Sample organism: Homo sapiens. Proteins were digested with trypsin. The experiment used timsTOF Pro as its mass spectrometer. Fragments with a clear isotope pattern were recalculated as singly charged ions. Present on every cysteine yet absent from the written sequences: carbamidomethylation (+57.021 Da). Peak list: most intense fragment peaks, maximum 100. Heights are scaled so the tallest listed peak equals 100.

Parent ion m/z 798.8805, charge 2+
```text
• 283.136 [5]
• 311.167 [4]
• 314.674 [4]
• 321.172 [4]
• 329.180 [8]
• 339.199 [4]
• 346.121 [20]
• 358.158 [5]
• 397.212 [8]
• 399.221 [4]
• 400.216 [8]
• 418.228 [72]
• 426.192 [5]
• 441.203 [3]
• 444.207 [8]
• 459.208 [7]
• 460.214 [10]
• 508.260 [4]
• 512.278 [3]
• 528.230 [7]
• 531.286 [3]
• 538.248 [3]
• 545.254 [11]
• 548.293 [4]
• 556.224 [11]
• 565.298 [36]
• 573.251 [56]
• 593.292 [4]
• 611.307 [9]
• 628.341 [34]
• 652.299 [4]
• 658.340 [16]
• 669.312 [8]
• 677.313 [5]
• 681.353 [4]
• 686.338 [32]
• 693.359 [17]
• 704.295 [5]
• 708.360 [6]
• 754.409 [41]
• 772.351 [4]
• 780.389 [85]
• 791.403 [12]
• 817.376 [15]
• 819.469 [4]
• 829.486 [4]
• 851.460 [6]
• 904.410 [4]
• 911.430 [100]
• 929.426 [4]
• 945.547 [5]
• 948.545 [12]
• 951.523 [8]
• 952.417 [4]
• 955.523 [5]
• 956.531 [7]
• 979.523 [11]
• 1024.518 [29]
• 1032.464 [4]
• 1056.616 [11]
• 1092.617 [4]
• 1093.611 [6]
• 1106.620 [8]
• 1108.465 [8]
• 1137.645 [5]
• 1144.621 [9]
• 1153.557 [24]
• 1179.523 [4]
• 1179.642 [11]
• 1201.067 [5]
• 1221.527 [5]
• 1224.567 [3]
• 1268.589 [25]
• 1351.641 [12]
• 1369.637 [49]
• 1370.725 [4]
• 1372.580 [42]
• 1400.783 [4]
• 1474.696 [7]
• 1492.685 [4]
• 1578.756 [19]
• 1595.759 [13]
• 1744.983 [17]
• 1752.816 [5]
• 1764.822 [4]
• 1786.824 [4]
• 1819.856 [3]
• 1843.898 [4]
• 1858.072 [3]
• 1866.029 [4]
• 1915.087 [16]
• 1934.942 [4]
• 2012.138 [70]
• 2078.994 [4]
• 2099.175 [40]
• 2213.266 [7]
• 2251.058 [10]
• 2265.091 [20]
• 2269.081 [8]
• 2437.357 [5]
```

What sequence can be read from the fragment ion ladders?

Neutral precursor mass: 1595.746 Da, from m/z 798.8805 at charge 2+.

y ions: C-terminus first, starting mass water plus a proton (19.018):
y? 321.172: +302.154 = unidentified residues
y? 418.228: +97.056 = P
y? 565.298: +147.070 = F
y? 693.359: +128.061 = Q
y? 780.389: +87.030 = S
y? 911.430: +131.041 = M
y? 1024.518: +113.088 = L/I
y? 1153.557: +129.039 = E
y? 1268.589: +115.032 = D
y? 1369.637: +101.048 = T
MH+ exceeds the last y ion by 227.12, corresponding to a mass that would fit L/I + N, or Q + V

From a start of one proton (1.007), the b ions read from the N-terminal end:
b? 329.180: +328.173 = unidentified residues
b? 444.207: +115.027 = D
b? 573.251: +129.044 = E
b? 686.338: +113.087 = L/I
b? 817.376: +131.038 = M
b? 904.410: +87.034 = S
b? 1032.464: +128.054 = Q
b? 1179.523: +147.059 = F

These steps get as far as [gap 227.12]TDELMSQFP[gap 302.154], leaving the gaps open. L is written for L/I.

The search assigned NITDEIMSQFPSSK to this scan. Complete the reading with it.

227.12 = NI (calculated 227.127)
302.154 = SSK (calculated 302.159)
Its calculated mass is 1595.750 Da, and the precursor gives 1595.746.

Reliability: 99%
Interpreted peaks: b3-H2O at 311.167, y3 at 321.172, b3 at 329.180, DEI internal at 358.158, y4-H2O at 400.216, y4 at 418.228, b4-H2O at 426.192, b4 at 444.207, ITDE internal at 459.208, a5 at 545.254, b5-NH3 at 556.224, y5 at 565.298, b5 at 573.251, a6 at 658.340, b6-NH3 at 669.312, b6 at 686.338, y6 at 693.359, y7 at 780.389, b7 at 817.376, b8 at 904.410, y8 at 911.430, y9 at 1024.518, b9 at 1032.464, y10 at 1153.557, b10 at 1179.523, y11 at 1268.589, y12-H2O at 1351.641, y12 at 1369.637